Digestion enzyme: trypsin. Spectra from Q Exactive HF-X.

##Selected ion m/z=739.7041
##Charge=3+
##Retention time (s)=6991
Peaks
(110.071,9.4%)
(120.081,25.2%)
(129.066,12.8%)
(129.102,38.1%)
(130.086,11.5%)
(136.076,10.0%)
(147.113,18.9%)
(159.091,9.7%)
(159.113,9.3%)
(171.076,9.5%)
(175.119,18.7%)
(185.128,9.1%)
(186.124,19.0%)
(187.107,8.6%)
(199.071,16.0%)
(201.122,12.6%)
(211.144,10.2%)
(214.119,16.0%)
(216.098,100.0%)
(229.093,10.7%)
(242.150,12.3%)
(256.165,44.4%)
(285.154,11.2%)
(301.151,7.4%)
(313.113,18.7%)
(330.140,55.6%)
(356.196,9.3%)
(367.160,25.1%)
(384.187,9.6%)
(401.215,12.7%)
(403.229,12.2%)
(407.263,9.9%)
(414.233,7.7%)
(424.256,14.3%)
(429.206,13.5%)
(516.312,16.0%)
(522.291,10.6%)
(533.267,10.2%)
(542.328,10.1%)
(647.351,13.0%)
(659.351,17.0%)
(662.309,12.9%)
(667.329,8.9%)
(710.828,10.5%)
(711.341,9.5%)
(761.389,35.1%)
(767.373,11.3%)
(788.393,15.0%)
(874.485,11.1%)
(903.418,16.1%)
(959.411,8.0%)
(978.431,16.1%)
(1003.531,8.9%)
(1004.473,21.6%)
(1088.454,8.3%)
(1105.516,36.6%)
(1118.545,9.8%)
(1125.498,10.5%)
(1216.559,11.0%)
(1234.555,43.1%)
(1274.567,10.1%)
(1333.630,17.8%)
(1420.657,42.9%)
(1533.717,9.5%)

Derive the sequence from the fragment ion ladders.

Converting the precursor at m/z 739.7041 (3+) to neutral mass gives 2216.090 Da.

Start at 19.018 (water plus a proton) and follow the y series from the C-terminus:
y1 147.113: +128.095 = K
y3 407.263: +260.150 = a gap that fits F + L/I (order open)
y4 522.291: +115.028 = D
y5 659.351: +137.060 = H
y6 788.393: +129.042 = E
y7 903.418: +115.025 = D
y8 1004.473: +101.055 = T
y9 1105.516: +101.043 = T
y10 1234.555: +129.039 = E
y11 1333.630: +99.075 = V
y12 1420.657: +87.027 = S
Subtract the last y ion from the whole peptide (MH+): 796.44 = a gap that this step does not resolve

Stepping through the b ions from the N-terminus, beginning from a proton (1.007):
b2 216.098: +215.091 = a gap that fits N + T, or Q + S (order open)
b3 330.140: +114.042 = N
b4 429.206: +99.066 = V

Across the two ladders, b 429.206 to the complement of y 1420.657: 368.24 = a gap that this step does not resolve

From these steps alone: (215.091 Da)NV(368.24 Da)SVETTDEHD(260.150 Da)K.

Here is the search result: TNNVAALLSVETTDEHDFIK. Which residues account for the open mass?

215.091 Da is TN, whose residues add up to 215.091.
368.24 Da is AALL, whose residues add up to 368.242.
260.150 Da is FI, whose residues add up to 260.152.
Whole peptide: calculated 2216.096 Da, measured 2216.090.

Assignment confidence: 0.99
Peak identities:
immonium H 110.07
immonium F 120.08
y1-H2O 129.10
y1-NH3 130.09
y1 147.11
internal-SV-CO 159.11
internal-AL 185.13
internal-NV-CO 186.12
internal-SV 187.11
b2-NH3 199.07
internal-LS 201.12
internal-NV 214.12
b2 216.10
internal-NN 229.09
internal-VAA 242.15
internal-AAL 256.17
internal-NVA 285.15
b3-NH3 313.11
b3 330.14
a4 401.22
y3 407.26
b4 429.21
y4 522.29
y5 659.35
y12++ 710.83
y13++ 767.37
y6 788.39
y7 903.42
y8 1004.47
y9 1105.52
y10 1234.56
y11 1333.63
y12 1420.66